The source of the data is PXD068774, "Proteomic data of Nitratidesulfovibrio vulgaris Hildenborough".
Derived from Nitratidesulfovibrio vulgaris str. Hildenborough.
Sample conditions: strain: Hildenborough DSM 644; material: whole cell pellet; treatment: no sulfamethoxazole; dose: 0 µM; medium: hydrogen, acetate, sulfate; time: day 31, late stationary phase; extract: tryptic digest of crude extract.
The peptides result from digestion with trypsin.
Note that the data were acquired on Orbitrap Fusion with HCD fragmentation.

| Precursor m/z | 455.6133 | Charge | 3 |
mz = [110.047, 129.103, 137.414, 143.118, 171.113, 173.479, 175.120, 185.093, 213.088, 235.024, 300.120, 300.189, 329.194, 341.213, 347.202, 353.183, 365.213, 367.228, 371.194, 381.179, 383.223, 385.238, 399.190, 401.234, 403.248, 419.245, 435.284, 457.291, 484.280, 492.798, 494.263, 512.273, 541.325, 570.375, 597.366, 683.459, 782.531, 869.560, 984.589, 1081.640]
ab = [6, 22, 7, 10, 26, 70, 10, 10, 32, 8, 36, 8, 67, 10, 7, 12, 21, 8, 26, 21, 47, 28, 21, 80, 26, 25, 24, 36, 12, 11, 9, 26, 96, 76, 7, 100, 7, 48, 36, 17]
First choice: IGIPDSVLLKPGR
Estimated confidence: high
Alternative assignments: none found
Calculated monoisotopic mass: 1363.8187 Da
Explained intensity: 61%
Cleavages seen: 10 of 12
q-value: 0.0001
From protein: Response regulator (DVU_0722, Q72E57)
Position in protein: 380-392
Organism: Nitratidesulfovibrio vulgaris
Annotation: 143.118 [a2] | 171.113 [b2] | 175.120 [y1] | 185.093 [int PD-CO] | 213.088 [int PD] | 300.120 [int PDS] | 329.194 [y3] | 399.190 [int PDSV] | 435.284 [y8^2] | 457.291 [y4] | 484.280 [y9-NH3^2] | 492.798 [y9^2] | 512.273 [int PDSVL] | 541.325 [y10^2] | 570.375 [y5] | 683.459 [y6] | 782.531 [y7] | 869.560 [y8] | 984.589 [y9] | 1081.640 [y10]